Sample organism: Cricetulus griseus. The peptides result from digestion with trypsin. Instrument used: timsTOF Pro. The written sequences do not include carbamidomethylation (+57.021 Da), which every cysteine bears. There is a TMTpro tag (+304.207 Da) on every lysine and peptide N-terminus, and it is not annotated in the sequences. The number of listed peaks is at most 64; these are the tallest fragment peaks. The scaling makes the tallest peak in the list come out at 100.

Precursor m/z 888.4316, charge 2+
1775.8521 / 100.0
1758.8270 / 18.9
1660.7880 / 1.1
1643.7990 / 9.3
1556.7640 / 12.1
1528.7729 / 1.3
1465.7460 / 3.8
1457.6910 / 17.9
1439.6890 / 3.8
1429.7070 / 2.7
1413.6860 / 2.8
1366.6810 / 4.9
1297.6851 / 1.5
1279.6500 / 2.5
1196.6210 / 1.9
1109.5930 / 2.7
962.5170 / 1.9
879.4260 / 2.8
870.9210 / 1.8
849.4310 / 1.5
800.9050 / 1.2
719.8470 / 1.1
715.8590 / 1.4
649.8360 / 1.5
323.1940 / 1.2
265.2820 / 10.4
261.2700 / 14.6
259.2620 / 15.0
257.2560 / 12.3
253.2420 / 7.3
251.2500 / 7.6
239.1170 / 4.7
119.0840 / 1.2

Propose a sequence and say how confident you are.
RGSDELFSTCVSN
Confidence in the match: firm
Next best: none

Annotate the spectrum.
849.4310 -> b5 | 879.4260 -> precursor-18(2+) | 962.5170 -> b6 | 1109.5930 -> b7 | 1196.6210 -> b8 | 1279.6500 -> b9-18 | 1297.6851 -> b9 | 1429.7070 -> a10 | 1439.6890 -> b10-18 | 1457.6910 -> b10 | 1528.7729 -> a11 | 1556.7640 -> b11 | 1643.7990 -> b12 | 1775.8521 -> precursor